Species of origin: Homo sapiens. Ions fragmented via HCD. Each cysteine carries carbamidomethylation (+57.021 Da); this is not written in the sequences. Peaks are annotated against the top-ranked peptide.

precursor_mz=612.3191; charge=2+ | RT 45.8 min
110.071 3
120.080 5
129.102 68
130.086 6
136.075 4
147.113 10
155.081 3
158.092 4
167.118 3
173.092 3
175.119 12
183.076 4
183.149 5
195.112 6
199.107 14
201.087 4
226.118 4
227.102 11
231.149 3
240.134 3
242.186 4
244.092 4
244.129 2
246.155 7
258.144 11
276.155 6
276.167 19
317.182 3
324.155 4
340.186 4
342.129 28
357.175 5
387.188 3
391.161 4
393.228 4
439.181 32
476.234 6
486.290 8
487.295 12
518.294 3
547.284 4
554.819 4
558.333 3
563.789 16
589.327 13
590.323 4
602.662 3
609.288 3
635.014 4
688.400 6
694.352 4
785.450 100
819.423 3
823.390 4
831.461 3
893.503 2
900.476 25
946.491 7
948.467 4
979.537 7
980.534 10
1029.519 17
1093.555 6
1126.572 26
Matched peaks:
158.092 → y1-NH3
167.118 → a2
175.119 → y1
195.112 → b2
199.107 → PE-CO internal
227.102 → PE internal
276.167 → y2
324.155 → b3
342.129 → PED internal
393.228 → y7²⁺
439.181 → b4
518.294 → y4
563.789 → y10²⁺
589.327 → y5
609.288 → PEDPVA internal
688.400 → y6
785.450 → y7
819.423 → b8
900.476 → y8
948.467 → b9
1029.519 → y9
1126.572 → y10
Candidates, best first:
- PPEDPVALETR: 99%
Modifications: none; Share of listed intensity explained: 57%; Protein's organism: Homo sapiens; Order not fixed by the main ion series: none